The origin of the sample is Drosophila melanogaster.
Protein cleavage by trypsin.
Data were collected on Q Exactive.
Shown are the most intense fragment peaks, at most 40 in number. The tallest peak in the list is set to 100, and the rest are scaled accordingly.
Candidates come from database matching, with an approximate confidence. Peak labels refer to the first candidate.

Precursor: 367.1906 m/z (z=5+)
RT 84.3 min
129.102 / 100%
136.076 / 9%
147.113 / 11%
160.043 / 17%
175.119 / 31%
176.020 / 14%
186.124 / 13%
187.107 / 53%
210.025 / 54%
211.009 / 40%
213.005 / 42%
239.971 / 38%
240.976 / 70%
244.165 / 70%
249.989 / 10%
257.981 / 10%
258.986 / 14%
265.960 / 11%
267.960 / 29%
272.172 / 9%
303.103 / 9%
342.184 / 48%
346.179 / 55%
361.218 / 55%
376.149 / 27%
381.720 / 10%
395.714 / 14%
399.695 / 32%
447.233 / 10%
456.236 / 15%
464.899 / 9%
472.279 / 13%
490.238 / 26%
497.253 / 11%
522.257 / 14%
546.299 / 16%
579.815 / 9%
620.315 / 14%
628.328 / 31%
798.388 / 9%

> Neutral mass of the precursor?
Subtract 1.00728 from the m/z and multiply the result by 5: 1830.917 Da.

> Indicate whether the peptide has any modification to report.
Negative.

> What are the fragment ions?
147.113 is y1, 546.299 is y4, 342.184 is y5²⁺, 798.388 is y6, 399.695 is y6²⁺, 456.236 is y7²⁺, 464.899 is y11³⁺, 497.253 is y12³⁺, 346.179 is b6²⁺, 395.714 is b7²⁺, 129.102 is y1-H2O, 447.233 is y7-H2O²⁺, 187.107 is a2

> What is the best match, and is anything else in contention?
DVKPHNVMIDHENRK (confidence 0.99)